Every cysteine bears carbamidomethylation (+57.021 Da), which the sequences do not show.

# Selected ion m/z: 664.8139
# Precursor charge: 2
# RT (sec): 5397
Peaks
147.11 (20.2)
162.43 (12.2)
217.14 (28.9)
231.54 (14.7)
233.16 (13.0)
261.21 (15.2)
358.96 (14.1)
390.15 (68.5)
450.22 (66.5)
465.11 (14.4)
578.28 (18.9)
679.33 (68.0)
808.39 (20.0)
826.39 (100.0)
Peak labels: 147.11: y1, 390.15: b3, 450.22: y4, 578.28: y5, 679.33: y6, 808.39: y7-H2O, 826.39: y7
Sequences that fit:
1. (-17.03)-QFMIFTQSSEK, probability 0.99
Mods: cyclisation to pyroglutamate on the N-terminus; Elemental formula: C60H89N13O19S; Calculated monoisotopic mass: 1327.6118 Da; Error: +1.1 ppm; Backbone bonds with an ion: 6 of 10; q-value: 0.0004; Neutral mass: 1327.613 Da; Order not shown by the fragments: Q1-M3, S8-E10

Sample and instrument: The material is from Homo sapiens. Enzyme: trypsin. Spectra were acquired by HCD fragmentation; the instrument was Q Exactive.